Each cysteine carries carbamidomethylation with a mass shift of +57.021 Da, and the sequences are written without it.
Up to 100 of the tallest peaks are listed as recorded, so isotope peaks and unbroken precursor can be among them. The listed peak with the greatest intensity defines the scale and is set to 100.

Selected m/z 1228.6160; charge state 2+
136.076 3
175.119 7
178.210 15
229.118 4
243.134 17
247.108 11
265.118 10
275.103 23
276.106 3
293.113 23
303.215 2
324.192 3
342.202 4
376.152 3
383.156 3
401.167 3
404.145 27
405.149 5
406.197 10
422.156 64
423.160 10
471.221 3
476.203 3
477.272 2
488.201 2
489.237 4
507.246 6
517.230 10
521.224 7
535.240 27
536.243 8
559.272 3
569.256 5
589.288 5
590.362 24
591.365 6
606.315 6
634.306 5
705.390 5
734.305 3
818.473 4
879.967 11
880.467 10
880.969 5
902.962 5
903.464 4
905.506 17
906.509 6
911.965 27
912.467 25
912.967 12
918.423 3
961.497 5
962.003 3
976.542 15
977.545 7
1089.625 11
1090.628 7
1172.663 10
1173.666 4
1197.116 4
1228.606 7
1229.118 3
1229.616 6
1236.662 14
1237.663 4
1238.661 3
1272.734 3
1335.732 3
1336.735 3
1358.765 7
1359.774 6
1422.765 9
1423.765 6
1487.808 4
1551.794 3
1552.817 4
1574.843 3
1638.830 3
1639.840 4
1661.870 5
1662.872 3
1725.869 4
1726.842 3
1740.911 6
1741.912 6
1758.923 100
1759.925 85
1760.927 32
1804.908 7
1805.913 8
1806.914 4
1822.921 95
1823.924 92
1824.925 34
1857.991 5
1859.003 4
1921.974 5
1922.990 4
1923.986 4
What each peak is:
y1	175.119
y2	303.215
y5	590.362
y6	705.390
y7	818.473
y8	905.506
y9	976.542
y10	1089.625
y11	1236.662
y12	1335.732
y13	1422.765
y14	1551.794
y15	1638.830
y16	1725.869
y17	1822.921
y17²⁺	911.965
y18	1921.974
y18²⁺	961.497
b2	293.113
b3	422.156
b4	535.240
b5	634.306
y11-CH4SO	1172.663
y13-CH4SO	1358.765
y14-CH4SO	1487.808
y15-CH4SO	1574.843
y16-CH4SO	1661.870
y17-CH4SO	1758.923
y17-H2O	1804.908
y17-CH4SO²⁺	879.967
y17-H2O²⁺	902.962
y18-CH4SO	1857.991
b2-H2O	275.103
b3-H2O	404.145
b4-H2O	517.230
a2	265.118
a4	507.246
a5	606.315
parent²⁺	1228.606
LD internal	229.118
EL internal	243.134
VM[Oxidation] internal	247.108
ELV-H2O internal	324.192
ELV internal	342.202
PSSE internal	401.167
YEL internal	406.197
PSSES internal	488.201
Imm-Y	136.076
b2-H2O 13C	276.106
b3-H2O 13C	405.149
b3 13C	423.160
b4 13C	536.243
y5 13C	591.365
y17-CH4SO²⁺ 13C	880.467
y17-CH4SO²⁺ 13C2	880.969
y17-H2O²⁺ 13C	903.464
y8 13C	906.509
y17²⁺ 13C	912.467
y17²⁺ 13C2	912.967
y18²⁺ 13C	962.003
y9 13C	977.545
y10 13C	1090.628
y11-CH4SO 13C	1173.666
parent²⁺ 13C	1229.118
parent²⁺ 13C2	1229.616
y11 13C	1237.663
y11 13C2	1238.661
y12 13C	1336.735
y13-CH4SO 13C	1359.774
y13 13C	1423.765
y14 13C	1552.817
y15 13C	1639.840
y16-CH4SO 13C	1662.872
y17-CH4SO 13C	1759.925
y17-CH4SO 13C2	1760.927
y17-H2O 13C	1805.913
y17-H2O 13C2	1806.914
y17 13C	1823.924
y17 13C2	1824.925
y18-CH4SO 13C	1859.003
y18 13C	1922.990
y18 13C2	1923.986
Candidates: {"EYELVPSSESVM[Oxidation]LASLDSSIKR": "firm, 99%"}
Formula: C105H174N26O39S | Calculated monoisotopic mass: 2455.2152 Da | Bond coverage: 18 of 21 | Measured neutral mass: 2455.217 Da | Residues whose order the peaks leave open: E1-Y2, S18-I20

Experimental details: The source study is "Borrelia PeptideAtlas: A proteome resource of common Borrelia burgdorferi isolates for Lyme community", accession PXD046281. The sample was obtained from Borreliella burgdorferi. Experimental condition: run type: fraction series; strain: B31-5A4; extract: total proteome, high pH reversed-phase fractionation; fraction: fraction 3.